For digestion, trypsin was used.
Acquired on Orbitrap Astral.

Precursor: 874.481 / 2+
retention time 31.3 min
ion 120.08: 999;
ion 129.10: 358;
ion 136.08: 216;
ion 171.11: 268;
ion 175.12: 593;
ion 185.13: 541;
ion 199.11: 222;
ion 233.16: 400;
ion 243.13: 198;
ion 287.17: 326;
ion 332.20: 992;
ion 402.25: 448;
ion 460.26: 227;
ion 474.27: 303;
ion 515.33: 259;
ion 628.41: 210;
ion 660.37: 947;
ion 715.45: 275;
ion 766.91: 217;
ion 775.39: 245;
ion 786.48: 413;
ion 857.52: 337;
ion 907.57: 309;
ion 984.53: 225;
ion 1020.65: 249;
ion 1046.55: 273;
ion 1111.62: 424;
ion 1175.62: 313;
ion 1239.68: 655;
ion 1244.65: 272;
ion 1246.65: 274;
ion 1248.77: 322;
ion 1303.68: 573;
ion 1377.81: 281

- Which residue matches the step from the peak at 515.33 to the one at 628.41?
  The spacing of 113.08 matches leucine or isoleucine (L/I), whose residue mass is 113.08.

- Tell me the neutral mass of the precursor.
  1746.947 Da, which is the difference m/z − 1.00728 multiplied by 2.

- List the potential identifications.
  IAFIGAGNM[+15.9949]AASLIGGLR
Certainty: 99%

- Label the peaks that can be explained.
  F immonium 120.08, b3 332.20, y14-64 1239.68, y1 175.12, y14 1303.68, b2 185.13, y4 402.25, y12-64 1111.62, y8 786.48, y9 857.52, y12 1175.62, y7 715.45, y13 1246.65, IG internal 171.11, y5 515.33, y6 628.41